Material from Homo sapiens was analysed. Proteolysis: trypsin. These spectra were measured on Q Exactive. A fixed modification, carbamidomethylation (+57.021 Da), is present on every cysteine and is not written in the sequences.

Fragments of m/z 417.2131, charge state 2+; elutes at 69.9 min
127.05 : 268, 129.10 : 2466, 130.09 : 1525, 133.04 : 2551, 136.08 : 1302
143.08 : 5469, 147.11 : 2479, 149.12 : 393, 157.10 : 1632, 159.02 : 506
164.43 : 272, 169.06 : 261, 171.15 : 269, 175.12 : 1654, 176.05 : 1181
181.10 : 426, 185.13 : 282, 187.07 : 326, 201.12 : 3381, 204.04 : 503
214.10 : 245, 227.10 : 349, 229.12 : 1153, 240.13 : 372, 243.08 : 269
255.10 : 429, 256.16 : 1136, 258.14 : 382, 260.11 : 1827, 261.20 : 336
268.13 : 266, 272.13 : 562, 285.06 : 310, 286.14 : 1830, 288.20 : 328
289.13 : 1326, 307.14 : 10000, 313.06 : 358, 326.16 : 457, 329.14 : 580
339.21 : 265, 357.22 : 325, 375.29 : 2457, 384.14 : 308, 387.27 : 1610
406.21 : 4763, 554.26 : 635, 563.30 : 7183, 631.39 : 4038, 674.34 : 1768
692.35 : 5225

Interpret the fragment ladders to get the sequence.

The precursor, m/z 417.2131 with charge state 2+, has neutral mass 832.412 Da.

Starting from water plus a proton (19.018), the y series reads from the C-terminus:
y1 147.11: +128.09 = K
y2 307.14: +160.03 = C(+57.02)
y3 406.21: +99.07 = V
Remainder from the last y ion to MH+: 427.21 = a gap, left open

Take a proton (1.007) as the start and read the b series from the N-terminus:
b ion 143.08: +142.07 = possibly A + A
b ion 272.13: +129.05 = E
b ion 329.14: +57.01 = G

Joining the ladders at b 329.14 and y 406.21: 99.08 = V

Reading, N- to C-terminus: <gap 142.07>EGVVCK (unresolved stretches are given as masses).

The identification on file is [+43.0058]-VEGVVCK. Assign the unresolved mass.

The gap of 142.07 is [+43.0058]-V, calculated 142.074.
The whole peptide comes to 832.411 Da, against 832.412 measured.

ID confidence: 0.85
Assigned peaks:
147.11	y1
307.14	y2
406.21	y3
143.08	b1
272.13	b2
329.14	b3
129.10	y1-H2O
289.13	y2-H2O
256.16	internal GVV
268.13	internal EGV-H2O
286.14	internal EGV
133.04	immonium C(cam)